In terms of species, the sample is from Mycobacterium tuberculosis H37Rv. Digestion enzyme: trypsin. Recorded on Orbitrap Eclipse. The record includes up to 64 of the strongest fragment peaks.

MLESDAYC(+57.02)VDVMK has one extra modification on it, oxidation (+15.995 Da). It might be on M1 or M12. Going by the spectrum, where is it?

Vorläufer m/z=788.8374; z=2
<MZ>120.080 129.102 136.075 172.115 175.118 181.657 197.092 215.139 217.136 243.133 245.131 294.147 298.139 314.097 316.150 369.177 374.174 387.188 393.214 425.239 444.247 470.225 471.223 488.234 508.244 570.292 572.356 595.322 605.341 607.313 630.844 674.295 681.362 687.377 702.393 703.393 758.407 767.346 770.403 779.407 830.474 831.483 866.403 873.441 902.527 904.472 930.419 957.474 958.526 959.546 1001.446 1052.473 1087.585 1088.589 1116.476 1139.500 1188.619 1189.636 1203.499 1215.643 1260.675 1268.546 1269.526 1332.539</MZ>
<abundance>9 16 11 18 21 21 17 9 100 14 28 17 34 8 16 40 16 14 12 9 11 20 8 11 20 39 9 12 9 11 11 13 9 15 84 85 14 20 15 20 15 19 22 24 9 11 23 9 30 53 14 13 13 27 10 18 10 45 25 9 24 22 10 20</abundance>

site: M12 | peptide: MLESDAYC(+57.02)VDVM(+15.99)K. The ion evidence from b2 at 245.131, y7 at 930.419 and y10 at 1203.499 matches a modified M12 and not a modification on M1.

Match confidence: confident, 99%
Ions assigned: 129.102 = y1-H2O | 136.075 = imm. Y | 217.136 = a2 | 245.131 = b2 | 294.147 = y2 | 374.174 = b3 | 393.214 = y3 | 444.247 = y4-CH4SO | 508.244 = y4 | 607.313 = y5 | 767.346 = y6 | 866.403 = y7-CH4SO | 930.419 = y7 | 1001.446 = y8 | 1052.473 = y9-CH4SO | 1116.476 = y9 | 1139.500 = y10-CH4SO | 1203.499 = y10 | 1268.546 = y11-CH4SO | 1332.539 = y11